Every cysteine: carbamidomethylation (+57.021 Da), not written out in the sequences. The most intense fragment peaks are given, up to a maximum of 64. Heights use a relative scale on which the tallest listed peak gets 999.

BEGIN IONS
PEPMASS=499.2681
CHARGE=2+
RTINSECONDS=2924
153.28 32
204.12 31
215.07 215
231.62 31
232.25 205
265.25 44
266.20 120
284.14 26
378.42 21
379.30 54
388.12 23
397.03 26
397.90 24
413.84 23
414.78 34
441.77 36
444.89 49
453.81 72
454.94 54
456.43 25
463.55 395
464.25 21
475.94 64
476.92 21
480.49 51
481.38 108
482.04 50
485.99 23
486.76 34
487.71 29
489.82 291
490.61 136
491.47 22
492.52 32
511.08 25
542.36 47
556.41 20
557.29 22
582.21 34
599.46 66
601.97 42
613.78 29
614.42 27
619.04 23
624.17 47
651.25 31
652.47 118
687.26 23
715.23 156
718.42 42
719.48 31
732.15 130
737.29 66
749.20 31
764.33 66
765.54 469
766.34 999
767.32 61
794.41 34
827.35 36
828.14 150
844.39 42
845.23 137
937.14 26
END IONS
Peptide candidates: {"ACNCLLLK(+6)": "high"}
Modified residues: a heavy SILAC label on K8 | Theoretical neutral mass: 996.5192 Da | Error: +2.5 ppm | Matched intensity: 50% | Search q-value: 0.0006 | Observed mass: 996.522 Da | Order taken from the database: none
Peaks accounted for: 153.28 [y1+]; 204.12 [a2+]; 215.07 [b2-NH3+]; 232.25 [b2+]; 266.20 [y2+]; 379.30 [y3+]; 463.55 [y7++]; 492.52 [y4+]; 652.47 [y5+]; 715.23 [b6-NH3+]; 732.15 [b6+]; 766.34 [y6+]; 767.32 [y6+ iso1]; 827.35 [b7-H2O+]; 845.23 [b7+]

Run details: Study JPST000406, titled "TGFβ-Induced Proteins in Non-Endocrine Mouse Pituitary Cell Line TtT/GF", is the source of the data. The sample was sourced from Mus musculus. Sample details: strain: TtT/GF; material: cultured cells; silac mix: vehicle (light) and SB431542 TGFβ receptor I inhibitor (heavy); fraction: fraction 23. Digested with trypsin. MS/MS acquired on LTQ Orbitrap. MS2 resolution: low (0.5 m/z tolerance).